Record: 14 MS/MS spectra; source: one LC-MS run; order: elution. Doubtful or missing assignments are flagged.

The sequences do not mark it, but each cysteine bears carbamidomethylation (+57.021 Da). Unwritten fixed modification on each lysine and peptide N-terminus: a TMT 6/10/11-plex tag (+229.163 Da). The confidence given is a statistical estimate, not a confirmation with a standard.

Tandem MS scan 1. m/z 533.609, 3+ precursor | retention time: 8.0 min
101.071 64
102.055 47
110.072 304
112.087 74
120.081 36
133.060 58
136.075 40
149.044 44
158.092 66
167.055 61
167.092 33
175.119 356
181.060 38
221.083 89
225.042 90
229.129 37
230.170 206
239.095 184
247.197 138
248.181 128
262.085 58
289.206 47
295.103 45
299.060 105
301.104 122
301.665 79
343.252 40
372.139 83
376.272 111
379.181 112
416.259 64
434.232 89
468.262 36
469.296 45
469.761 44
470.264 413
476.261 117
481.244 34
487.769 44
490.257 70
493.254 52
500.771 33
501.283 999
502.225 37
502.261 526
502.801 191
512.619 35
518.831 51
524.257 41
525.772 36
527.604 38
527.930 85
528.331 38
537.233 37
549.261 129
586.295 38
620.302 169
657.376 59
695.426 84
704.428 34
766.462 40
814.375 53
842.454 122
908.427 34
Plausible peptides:
1. LQGEQGHADTSAR, near certain, 99%
Mods: only the fixed ones; Chemical formula: C62[13C]4H108N21[15N]O24; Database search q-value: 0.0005; Measured neutral mass: 1597.805 Da
Assignments: 175.119 is y1+; 110.072 is H immonium; 230.170 is intact tag; 620.302 is y6+; 549.261 is y5+; 842.454 is b6+; 379.181 is y7++; 434.232 is y4+; 527.930 is p-NH3+++; 112.087 is R-NH3 immonium; 490.257 is b7++; 158.092 is y1-NH3+; 101.071 is Q immonium; 657.376 is b4+; 814.375 is y8+; 102.055 is E immonium; 343.252 is b1+; 528.331 is b3+; 527.604 is p-H2O+++; 229.129 is y2-NH3+; 525.772 is b8++

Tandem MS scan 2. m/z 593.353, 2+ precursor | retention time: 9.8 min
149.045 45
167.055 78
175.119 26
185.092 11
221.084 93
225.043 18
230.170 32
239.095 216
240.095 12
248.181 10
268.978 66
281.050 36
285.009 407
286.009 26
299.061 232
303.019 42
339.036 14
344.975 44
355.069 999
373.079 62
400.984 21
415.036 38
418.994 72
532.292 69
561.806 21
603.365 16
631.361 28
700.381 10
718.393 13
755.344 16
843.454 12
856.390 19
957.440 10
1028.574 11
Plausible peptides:
1. ISHGEGK, toss-up, 60%
2. none of these, toss-up, 40%
Measured neutral mass: 1184.691 Da
Assignments: 230.170 is intact tag; 843.454 is y6+

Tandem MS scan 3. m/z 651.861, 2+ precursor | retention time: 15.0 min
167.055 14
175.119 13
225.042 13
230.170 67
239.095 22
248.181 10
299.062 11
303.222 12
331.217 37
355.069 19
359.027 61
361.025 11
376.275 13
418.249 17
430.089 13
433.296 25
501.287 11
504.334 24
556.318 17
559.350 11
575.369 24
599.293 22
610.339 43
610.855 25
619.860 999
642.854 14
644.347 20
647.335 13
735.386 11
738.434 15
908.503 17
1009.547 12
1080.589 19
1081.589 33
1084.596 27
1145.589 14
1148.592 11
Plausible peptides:
1. TSM(ox)YAAGK, very likely, 90%
Mods: oxidation on M3; Chemical formula: C51[13C]8H97N11[15N]2O17S; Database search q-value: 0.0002; Measured neutral mass: 1301.707 Da
Assignments: 619.860 is p-CH4SO++; 230.170 is intact tag; 331.217 is b1+; 433.296 is y2+; 575.369 is y4+; 504.334 is y3+; 418.249 is b2+; 908.503 is y7-CH4SO+; 738.434 is y5+; 642.854 is p-H2O++; 376.275 is y1+; 303.222 is a1+; 501.287 is b3-CH4SO+; 735.386 is b5-CH4SO+

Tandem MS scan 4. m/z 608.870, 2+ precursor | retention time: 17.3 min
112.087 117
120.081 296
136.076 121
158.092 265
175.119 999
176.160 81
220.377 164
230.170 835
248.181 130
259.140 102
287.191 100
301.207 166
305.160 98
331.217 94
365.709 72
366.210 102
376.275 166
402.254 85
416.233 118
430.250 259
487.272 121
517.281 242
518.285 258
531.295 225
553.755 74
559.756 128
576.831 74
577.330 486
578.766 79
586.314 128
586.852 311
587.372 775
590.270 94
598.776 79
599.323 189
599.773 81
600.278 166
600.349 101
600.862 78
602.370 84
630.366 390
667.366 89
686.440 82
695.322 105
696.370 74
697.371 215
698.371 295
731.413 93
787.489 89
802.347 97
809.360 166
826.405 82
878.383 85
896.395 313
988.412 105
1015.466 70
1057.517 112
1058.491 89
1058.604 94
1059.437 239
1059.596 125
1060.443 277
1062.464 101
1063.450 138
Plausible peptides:
1. AETVPNK, near certain, 98%
Mods: only the fixed ones; Chemical formula: C48[13C]8H95N11[15N]2O16; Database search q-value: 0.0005; Measured neutral mass: 1215.725 Da
Assignments: 230.170 is intact tag; 587.372 is y3+; 630.366 is b4+; 430.250 is b2+; 531.295 is b3+; 301.207 is b1+; 376.275 is y1+; 600.349 is p-NH3++; 787.489 is y5+; 402.254 is a2+; 602.370 is a4+; 686.440 is y4+

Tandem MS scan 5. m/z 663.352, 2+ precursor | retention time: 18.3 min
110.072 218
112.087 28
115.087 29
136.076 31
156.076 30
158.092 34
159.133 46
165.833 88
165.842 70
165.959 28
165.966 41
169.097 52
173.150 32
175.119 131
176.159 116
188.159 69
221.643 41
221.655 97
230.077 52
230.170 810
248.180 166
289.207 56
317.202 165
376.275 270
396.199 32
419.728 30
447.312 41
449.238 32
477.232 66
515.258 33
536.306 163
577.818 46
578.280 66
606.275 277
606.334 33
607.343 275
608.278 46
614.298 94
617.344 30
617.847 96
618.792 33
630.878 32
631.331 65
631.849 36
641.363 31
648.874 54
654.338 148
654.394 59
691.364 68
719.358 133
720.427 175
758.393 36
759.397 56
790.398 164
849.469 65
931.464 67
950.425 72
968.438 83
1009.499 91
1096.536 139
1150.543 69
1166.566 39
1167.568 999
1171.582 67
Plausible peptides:
1. SCEIACK, near certain, 99%
Mods: only the fixed ones; Chemical formula: C49[13C]8H98N12[15N]2O17S2; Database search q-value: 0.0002; Measured neutral mass: 1324.689 Da
Assignments: 230.170 is intact tag; 606.275 is b3+; 607.343 is y3+; 376.275 is y1+; 720.427 is y4+; 317.202 is b1+; 790.398 is b5+; 536.306 is y2+; 654.338 is p-H2O++; 719.358 is b4+; 1009.499 is y6+; 950.425 is b6+; 691.364 is a4+; 477.232 is b2+; 578.280 is a3+; 849.469 is y5+; 289.207 is a1+; 449.238 is a2+

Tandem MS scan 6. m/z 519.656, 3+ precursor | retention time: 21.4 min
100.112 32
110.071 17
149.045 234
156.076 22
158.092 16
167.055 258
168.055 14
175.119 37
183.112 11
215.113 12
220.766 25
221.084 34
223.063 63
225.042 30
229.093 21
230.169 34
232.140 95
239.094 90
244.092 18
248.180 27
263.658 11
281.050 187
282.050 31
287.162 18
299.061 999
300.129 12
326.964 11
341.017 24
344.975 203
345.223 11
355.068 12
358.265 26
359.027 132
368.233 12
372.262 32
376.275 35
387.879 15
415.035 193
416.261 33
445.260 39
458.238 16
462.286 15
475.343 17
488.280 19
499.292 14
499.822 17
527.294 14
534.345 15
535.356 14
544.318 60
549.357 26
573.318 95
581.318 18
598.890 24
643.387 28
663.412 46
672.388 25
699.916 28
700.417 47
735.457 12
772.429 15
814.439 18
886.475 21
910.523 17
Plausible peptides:
1. GKVPASVVEGR, very likely, 90%
Mods: only the fixed ones; Chemical formula: C63[13C]8H123N17[15N]2O19; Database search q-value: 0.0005; Measured neutral mass: 1555.946 Da
Assignments: 232.140 is y2+; 663.412 is b9++; 175.119 is y1+; 230.169 is intact tag; 372.262 is b3++; 549.357 is b7++; 598.890 is b8++; 814.439 is y8+; 499.822 is b6++; 158.092 is y1-NH3+; 215.113 is y2-NH3+

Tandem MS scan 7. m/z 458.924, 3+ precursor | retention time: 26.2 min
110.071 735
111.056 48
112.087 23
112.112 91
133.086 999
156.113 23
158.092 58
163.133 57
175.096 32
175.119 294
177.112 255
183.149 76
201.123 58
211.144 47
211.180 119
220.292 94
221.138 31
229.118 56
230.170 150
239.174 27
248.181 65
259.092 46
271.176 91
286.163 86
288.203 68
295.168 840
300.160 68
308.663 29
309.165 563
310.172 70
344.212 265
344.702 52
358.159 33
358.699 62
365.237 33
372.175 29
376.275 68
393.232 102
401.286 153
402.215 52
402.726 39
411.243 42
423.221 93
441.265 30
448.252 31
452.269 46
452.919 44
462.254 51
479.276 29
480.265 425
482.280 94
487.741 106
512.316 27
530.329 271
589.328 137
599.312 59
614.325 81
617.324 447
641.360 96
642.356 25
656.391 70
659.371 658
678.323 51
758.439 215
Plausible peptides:
1. YSHVEEILR, near certain, 99%
Mods: only the fixed ones; Chemical formula: C59[13C]4H100N15[15N]O18; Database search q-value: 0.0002; Measured neutral mass: 1373.750 Da
Assignments: 110.071 is H immonium; 659.371 is y5+; 309.165 is b3++; 617.324 is b3+; 480.265 is b2+; 175.119 is y1+; 530.329 is y4+; 758.439 is y6+; 401.286 is y3+; 230.170 is intact tag; 589.328 is a3+; 487.741 is b6++; 393.232 is b1+; 641.360 is y5-H2O+; 423.221 is b5++; 271.176 is y2-NH3+; 300.160 is b3-H2O++; 288.203 is y2+; 358.699 is b4++; 599.312 is b3-H2O+; 158.092 is y1-NH3+; 201.123 is internal-VE-CO; 229.118 is internal-VE; 462.254 is b2-H2O+; 452.269 is a2+; 259.092 is internal-EE; 452.919 is p-H2O+++; 365.237 is a1+; 358.159 is internal-VEE; 448.252 is y7++; 372.175 is internal-EEI; 512.316 is y4-H2O+; 112.087 is R-NH3 immonium

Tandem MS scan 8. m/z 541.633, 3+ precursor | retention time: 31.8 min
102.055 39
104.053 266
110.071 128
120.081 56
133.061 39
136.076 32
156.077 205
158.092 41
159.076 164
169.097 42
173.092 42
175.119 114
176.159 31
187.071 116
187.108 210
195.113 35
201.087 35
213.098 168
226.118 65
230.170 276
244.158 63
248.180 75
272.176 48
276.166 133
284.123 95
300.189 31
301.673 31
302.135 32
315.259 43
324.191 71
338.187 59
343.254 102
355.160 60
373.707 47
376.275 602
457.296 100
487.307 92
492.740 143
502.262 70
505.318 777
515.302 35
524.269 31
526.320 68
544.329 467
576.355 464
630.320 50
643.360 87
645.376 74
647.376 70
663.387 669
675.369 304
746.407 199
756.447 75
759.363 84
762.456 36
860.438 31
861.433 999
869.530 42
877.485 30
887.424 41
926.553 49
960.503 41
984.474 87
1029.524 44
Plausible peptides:
1. LNSMADVSAEK, near certain, 99%
Mods: only the fixed ones; Chemical formula: C63[13C]8H121N15[15N]2O23S; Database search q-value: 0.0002; Measured neutral mass: 1621.877 Da
Assignments: 861.433 is b6+; 505.318 is y2+; 663.387 is y4+; 376.275 is y1+; 544.329 is b3+; 576.355 is y3+; 675.369 is b4+; 230.170 is intact tag; 104.053 is M immonium; 187.108 is internal-VS; 746.407 is b5+; 159.076 is internal-SA; 187.071 is internal-AD; 343.254 is b1+; 457.296 is b2+; 284.123 is internal-DVS-H2O; 487.307 is y2-H2O+; 645.376 is y4-H2O+; 647.376 is a4+; 526.320 is b3-H2O+; 244.158 is y2-H2O++; 1029.524 is b8-H2O+; 315.259 is a1+; 173.092 is internal-AE-CO; 169.097 is internal-VS-H2O; 960.503 is b7+; 102.055 is E immonium; 762.456 is y5+; 201.087 is internal-AE; 302.135 is internal-DVS; 877.485 is y6+

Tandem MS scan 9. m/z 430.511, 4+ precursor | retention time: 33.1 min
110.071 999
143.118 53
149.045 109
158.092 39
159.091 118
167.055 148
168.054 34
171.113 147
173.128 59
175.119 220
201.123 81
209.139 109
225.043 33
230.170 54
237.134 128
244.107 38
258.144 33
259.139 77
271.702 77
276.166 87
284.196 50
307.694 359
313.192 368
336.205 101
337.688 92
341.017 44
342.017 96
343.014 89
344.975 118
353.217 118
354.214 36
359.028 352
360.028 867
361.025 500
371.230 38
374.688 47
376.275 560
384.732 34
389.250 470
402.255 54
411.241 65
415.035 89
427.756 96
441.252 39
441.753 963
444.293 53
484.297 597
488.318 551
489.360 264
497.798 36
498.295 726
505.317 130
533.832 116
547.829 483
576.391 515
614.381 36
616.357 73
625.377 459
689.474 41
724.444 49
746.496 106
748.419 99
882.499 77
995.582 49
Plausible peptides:
1. RLDGPNLVHVLTR, near certain, 99%
Mods: only the fixed ones; Chemical formula: C73[13C]4H132N23[15N]O20; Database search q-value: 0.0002; Measured neutral mass: 1718.015 Da
Assignments: 110.071 is H immonium; 441.753 is b6++; 498.295 is b7++; 488.318 is y4+; 547.829 is b8++; 389.250 is y3+; 625.377 is y5+; 313.192 is y5++; 307.694 is b3++; 175.119 is y1+; 237.134 is internal-VH; 209.139 is internal-VH-CO; 336.205 is b4++; 276.166 is y2+; 882.499 is b6+; 259.139 is y2-NH3+; 616.357 is b9++; 411.241 is b9+++; 230.170 is intact tag; 995.582 is b7+; 724.444 is y6+; 158.092 is y1-NH3+; 614.381 is b3+; 354.214 is y6-NH3++; 384.732 is b5++

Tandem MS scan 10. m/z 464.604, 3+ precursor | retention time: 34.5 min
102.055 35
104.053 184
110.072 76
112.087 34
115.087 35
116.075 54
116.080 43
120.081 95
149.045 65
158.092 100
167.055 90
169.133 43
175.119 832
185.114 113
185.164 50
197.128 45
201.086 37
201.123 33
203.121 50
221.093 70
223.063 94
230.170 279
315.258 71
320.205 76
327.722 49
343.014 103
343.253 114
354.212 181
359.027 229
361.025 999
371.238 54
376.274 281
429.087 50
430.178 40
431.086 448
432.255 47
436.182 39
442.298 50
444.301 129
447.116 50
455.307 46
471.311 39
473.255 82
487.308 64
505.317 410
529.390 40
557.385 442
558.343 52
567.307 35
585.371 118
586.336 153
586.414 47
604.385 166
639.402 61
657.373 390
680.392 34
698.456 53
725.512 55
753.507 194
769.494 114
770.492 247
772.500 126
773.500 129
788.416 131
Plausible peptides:
1. ADGLAMVEK, near certain, 99%
Mods: only the fixed ones; Chemical formula: C55[13C]8H108N12[15N]2O18S; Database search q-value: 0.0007; Measured neutral mass: 1390.790 Da
Assignments: 505.317 is y2+; 657.373 is b5+; 376.274 is y1+; 230.170 is intact tag; 104.053 is M immonium; 604.385 is y3+; 586.336 is b4+; 788.416 is b6+; 473.255 is b3+; 487.308 is y2-H2O+; 558.343 is a4+; 102.055 is E immonium

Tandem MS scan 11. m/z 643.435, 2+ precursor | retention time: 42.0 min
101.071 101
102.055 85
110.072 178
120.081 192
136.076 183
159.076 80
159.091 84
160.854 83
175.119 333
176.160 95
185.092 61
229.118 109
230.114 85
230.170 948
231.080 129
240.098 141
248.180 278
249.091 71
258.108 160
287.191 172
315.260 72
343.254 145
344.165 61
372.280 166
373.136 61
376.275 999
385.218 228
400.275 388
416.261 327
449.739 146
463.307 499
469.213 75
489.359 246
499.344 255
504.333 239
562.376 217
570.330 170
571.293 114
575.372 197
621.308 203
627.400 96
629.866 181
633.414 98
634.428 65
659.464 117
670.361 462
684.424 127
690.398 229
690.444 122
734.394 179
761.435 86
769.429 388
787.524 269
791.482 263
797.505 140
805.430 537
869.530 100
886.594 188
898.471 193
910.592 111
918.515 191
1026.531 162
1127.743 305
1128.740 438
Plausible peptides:
1. GIVGAGILK, near certain, 99%
Mods: only the fixed ones; Chemical formula: C54[13C]8H110N12[15N]2O14; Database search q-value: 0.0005; Measured neutral mass: 1284.855 Da
Assignments: 376.275 is y1+; 230.170 is intact tag; 400.275 is b2+; 787.524 is y6+; 499.344 is b3+; 489.359 is y2+; 886.594 is y7+; 287.191 is b1+; 372.280 is a2+; 797.505 is b7+; 684.424 is b6+; 659.464 is y4+; 910.592 is b8+; 627.400 is b5+; 634.428 is p-H2O++

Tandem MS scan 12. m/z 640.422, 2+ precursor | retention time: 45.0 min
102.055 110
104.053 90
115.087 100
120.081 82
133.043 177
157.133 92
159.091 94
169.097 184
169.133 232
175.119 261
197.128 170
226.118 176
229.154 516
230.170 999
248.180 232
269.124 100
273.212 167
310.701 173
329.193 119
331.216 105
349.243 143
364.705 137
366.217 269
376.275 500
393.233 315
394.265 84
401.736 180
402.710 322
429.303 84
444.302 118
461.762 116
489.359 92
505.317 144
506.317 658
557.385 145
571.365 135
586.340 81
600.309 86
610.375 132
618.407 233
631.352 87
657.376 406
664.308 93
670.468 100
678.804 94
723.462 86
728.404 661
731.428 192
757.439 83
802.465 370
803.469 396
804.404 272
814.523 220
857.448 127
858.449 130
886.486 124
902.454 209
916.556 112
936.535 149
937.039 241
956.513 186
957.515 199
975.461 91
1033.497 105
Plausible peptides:
1. TLLLAYK, very likely, 90%
Mods: only the fixed ones; Chemical formula: C56[13C]8H108N10[15N]2O14; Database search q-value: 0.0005; Measured neutral mass: 1278.829 Da
Assignments: 230.170 is intact tag; 376.275 is y1+; 557.385 is b3+; 610.375 is y3+; 444.302 is b2+; 331.216 is b1+; 670.468 is b4+; 723.462 is y4+

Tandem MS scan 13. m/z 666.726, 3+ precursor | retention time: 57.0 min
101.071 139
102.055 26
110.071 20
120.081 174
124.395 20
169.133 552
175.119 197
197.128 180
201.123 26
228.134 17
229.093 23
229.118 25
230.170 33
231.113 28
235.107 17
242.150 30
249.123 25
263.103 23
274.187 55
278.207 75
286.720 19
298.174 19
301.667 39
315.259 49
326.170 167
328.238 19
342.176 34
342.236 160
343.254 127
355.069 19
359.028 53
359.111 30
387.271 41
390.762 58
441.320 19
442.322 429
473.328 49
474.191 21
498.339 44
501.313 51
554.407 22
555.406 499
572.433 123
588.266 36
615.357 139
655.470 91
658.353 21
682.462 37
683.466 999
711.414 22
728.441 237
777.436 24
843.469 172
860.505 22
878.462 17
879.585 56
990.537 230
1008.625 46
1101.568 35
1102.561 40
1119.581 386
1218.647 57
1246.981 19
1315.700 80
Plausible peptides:
1. IVLQPVEFDLNNLVR, near certain, 99%
Mods: only the fixed ones; Chemical formula: C89[13C]4H153N22[15N]O25; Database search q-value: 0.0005; Measured neutral mass: 1997.156 Da
Assignments: 683.466 is b4+; 169.133 is internal-PV-CO; 555.406 is b3+; 442.322 is b2+; 1119.581 is y9+; 728.441 is y6+; 990.537 is y8+; 175.119 is y1+; 197.128 is internal-PV; 120.081 is F immonium; 843.469 is y7+; 326.170 is internal-PVE; 615.357 is y5+; 101.071 is Q immonium; 343.254 is b1+; 655.470 is a4+; 1315.700 is y11+; 1218.647 is y10+; 879.585 is b6+; 274.187 is y2+; 501.313 is y4+; 315.259 is a1+; 1008.625 is b7+; 387.271 is y3+; 1102.561 is y9-NH3+; 588.266 is internal-PVEFD; 1101.568 is y9-H2O+; 342.176 is internal-LNN; 230.170 is intact tag; 242.150 is internal-LQ; 102.055 is E immonium; 201.123 is internal-VE-CO; 229.118 is internal-VE; 263.103 is internal-FD; 229.093 is internal-NN; 711.414 is y6-NH3+; 658.353 is y11++; 228.134 is internal-LN; 235.107 is internal-FD-CO

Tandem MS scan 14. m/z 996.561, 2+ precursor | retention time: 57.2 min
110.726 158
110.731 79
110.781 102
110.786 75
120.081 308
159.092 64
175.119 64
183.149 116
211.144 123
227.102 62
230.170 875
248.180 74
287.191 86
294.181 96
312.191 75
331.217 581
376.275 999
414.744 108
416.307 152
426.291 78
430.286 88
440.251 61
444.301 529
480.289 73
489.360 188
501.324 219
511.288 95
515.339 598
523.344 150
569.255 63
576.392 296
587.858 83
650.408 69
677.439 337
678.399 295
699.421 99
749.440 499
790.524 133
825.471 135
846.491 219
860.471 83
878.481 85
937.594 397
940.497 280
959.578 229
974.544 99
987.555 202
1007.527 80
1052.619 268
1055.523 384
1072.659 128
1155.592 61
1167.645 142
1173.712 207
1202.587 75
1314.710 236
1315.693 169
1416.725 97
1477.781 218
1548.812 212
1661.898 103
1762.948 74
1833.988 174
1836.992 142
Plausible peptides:
1. TIAYFDDFLTSLK, near certain, 99%
Mods: only the fixed ones; Chemical formula: C89[13C]8H148N16[15N]2O26; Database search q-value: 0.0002; Measured neutral mass: 1991.107 Da
Assignments: 376.275 is y1+; 230.170 is intact tag; 515.339 is b3+; 331.217 is b1+; 444.301 is b2+; 937.594 is y6+; 1055.523 is b7+; 677.439 is y4+; 120.081 is F immonium; 576.392 is y3+; 678.399 is b4+; 940.497 is b6+; 1052.619 is y7+; 1314.710 is y9+; 1477.781 is y10+; 1548.812 is y11+; 987.555 is p-H2O++; 489.360 is y2+; 416.307 is a2+; 1167.645 is y8+; 825.471 is b5+; 790.524 is y5+; 1661.898 is y12+; 1416.725 is b10+; 426.291 is b2-H2O+; 1202.587 is b8+; 650.408 is a4+

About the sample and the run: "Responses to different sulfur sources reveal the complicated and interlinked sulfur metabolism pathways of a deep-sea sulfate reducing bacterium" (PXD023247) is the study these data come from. The sample under study is from Oceanidesulfovibrio marinus. Conditions of this sample: run type: fraction series; strain: CS1; material: cells. The digestion used trypsin. Instrument: Q Exactive Plus; fragmentation: HCD.